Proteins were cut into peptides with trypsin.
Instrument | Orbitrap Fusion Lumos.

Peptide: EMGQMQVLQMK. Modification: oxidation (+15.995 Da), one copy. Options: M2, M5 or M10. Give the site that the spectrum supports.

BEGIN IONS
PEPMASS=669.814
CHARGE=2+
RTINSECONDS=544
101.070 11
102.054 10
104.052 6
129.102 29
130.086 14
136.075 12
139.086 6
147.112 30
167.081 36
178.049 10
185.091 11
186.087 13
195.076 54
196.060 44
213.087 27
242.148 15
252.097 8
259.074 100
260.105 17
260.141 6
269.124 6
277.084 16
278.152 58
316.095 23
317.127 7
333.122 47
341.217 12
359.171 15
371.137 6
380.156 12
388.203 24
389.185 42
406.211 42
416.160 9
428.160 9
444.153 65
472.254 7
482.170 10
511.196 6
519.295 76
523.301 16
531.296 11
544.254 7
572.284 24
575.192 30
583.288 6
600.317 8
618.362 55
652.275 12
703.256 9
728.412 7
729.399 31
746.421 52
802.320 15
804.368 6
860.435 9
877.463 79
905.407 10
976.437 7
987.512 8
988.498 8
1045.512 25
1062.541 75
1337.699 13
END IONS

The modification lies on M2, hence EM(+15.99)GQMQVLQMK. It is M2, and not M5, that fits b(2)+ at 277.084, y(7)+ at 877.463 and y(9)+ at 1062.541. Supporting ion data: y(4)+ at 519.295, y(7)+ at 877.463 and y(9)+ at 1062.541. Fit: M2, not M10.

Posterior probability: 99%
Fragment assignments:
147.112  y(1)+ +K
278.152  y(2)+ +M
406.211  y(3)+ +Q
519.295  y(4)+ +L
618.362  y(5)+ +V
746.421  y(6)+ +Q
877.463  y(7)+ +M
1062.541  y(9)+ +GQ
277.084  b(2)+ +EM(+15.99)
129.102  y(1)-H2O+
130.086  y(1)-NH3+
260.141  y(2)-H2O+
388.203  y(3)-H2O+
389.185  y(3)-NH3+
729.399  y(6)-NH3+
860.435  y(7)-NH3+
988.498  y(8)-NH3+
1045.512  y(9)-NH3+
213.087  b(2)-CH4SO+
259.074  b(2)-H2O+
316.095  b(3)-H2O+
444.153  b(4)-H2O+
575.192  b(5)-H2O+
703.256  b(6)-H2O+
802.320  b(7)-H2O+
102.054  a(1)+
186.087  int. GQ
242.148  int. LQ
260.105  int. QM
317.127  int. GQM
333.122  int. M(+15.99)GQ
341.217  int. QVL
359.171  int. MQV
101.070  imm(Q)
104.052  imm(M)